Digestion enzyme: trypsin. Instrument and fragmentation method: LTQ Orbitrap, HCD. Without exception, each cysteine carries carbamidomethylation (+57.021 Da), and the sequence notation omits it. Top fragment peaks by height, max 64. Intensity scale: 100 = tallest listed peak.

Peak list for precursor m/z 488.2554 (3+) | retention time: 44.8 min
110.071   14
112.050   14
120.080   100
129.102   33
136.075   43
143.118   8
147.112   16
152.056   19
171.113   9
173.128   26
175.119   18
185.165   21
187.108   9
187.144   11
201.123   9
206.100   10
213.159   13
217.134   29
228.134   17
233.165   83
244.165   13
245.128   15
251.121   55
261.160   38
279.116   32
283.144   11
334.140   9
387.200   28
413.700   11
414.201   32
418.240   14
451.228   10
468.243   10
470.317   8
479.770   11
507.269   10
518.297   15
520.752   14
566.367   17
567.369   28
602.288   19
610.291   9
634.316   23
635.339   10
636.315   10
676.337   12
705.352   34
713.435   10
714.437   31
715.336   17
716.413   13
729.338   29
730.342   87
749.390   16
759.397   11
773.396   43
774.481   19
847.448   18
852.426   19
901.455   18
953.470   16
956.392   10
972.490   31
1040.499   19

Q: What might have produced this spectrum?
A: {"MFIVAGAPAHSSFK": 0.99}

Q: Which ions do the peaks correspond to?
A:
110.07,imm. H
120.08,imm. F
129.10,y1-H2O
147.11,y1
228.13,int. VAG
251.12,a2
279.12,b2
387.20,y7^2
414.20,y8-NH3^2
451.23,y9^2
468.24,y4
676.34,y6
773.40,y7
901.46,y9
972.49,y10

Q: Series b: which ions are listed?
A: b2.

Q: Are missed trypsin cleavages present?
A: There are none.

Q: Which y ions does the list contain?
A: y1, y4, y6, y7, y9 and y10.